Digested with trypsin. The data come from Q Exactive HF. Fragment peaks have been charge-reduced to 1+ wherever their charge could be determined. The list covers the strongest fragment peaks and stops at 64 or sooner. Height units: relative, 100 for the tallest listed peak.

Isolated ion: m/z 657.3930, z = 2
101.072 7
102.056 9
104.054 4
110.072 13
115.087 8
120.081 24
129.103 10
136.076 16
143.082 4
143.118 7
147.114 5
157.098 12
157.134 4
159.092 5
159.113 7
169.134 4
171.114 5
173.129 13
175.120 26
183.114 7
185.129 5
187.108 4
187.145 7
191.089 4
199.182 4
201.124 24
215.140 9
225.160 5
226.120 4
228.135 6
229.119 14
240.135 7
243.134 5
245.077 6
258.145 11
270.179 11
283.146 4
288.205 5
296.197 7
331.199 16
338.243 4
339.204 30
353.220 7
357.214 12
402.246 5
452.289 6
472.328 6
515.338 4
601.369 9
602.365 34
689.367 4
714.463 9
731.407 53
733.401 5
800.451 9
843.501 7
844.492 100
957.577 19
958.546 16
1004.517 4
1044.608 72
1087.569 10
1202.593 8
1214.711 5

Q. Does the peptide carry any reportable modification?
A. No, none to report.

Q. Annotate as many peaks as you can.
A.
844.492	y(7)
1044.608	y(9)
731.407	y(6)
602.365	y(5)
339.204	b(4)-H2O
175.120	y(1)
201.124	internal-IS
957.577	y(8)
173.129	internal-IS-CO
357.214	b(4)
157.098	b(2)
258.145	internal-GIS
270.179	b(3)
129.103	a(2)
102.056	immonium E
215.140	internal-LE-CO
240.135	internal-GIS-H2O
143.118	internal-GI-CO
183.114	internal-IS-H2O
452.289	b(5)-H2O
228.135	internal-LN
402.246	y(3)
243.134	internal-LE
171.114	internal-GI
288.205	y(2)
1214.711	y(11)

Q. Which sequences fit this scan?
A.
1) VGISILESLNLR - very strong

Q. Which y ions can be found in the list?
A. y1, y2, y3, y5, y6, y7, y8, y9 and y11.

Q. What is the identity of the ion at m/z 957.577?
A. The peak at m/z 957.577 comes from y(8), that is, the last 8 residues (ILESLNLR), charge 1+.

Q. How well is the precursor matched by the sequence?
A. Computed m/z 657.3930, giving 0.0 ppm error.